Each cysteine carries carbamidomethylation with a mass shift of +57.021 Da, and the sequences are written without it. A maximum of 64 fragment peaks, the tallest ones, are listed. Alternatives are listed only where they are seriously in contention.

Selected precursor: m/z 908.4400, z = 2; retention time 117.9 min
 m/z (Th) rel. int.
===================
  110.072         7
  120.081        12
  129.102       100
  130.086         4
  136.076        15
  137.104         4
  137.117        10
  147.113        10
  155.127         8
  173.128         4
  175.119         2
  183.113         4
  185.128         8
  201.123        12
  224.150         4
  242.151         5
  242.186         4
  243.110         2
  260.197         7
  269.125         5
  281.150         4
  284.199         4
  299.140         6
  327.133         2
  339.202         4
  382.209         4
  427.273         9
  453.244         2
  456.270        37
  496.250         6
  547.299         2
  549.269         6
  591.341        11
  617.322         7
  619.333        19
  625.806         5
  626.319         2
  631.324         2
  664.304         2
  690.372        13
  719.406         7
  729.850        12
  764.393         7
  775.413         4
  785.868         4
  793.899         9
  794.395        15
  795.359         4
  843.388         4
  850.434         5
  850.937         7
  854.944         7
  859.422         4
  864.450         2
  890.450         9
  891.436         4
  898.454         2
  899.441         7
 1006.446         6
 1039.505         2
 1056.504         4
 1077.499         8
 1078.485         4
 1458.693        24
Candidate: DLKPGN(deam)LAVNEDCELK
Assignment confidence: low, 55%
Also possible: DLKPGNLAVNEDCELK as its M+1 isotope, very low, 35%
Deamidation and a 13C precursor both add about 1 Da.
Precursor neutral mass: 1814.865 Da
Ion assignments (best match): 129.10 is y1-H2O, 130.09 is y1-NH3, 147.11 is y1, 201.12 is a2, 242.19 is y2-H2O, 260.20 is y2, 339.20 is b3-H2O, 549.27 is y4, 625.81 is b12-NH3++, 626.32 is b6, 664.30 is y5, 794.40 is y14++, 850.94 is y15++, 899.44 is parent-H2O++, 1006.45 is y8, 1077.50 is y9

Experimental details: The sample originates from Homo sapiens. Sample details: material: formalin-fixed paraffin-embedded tumor tissue; clinical group: diffuse large B-cell lymphoma; mixed: patient tumor and super-SILAC cell line standard; extract: tryptic peptides, strong anion exchange fractionation. Protease used: trypsin. These are HCD spectra.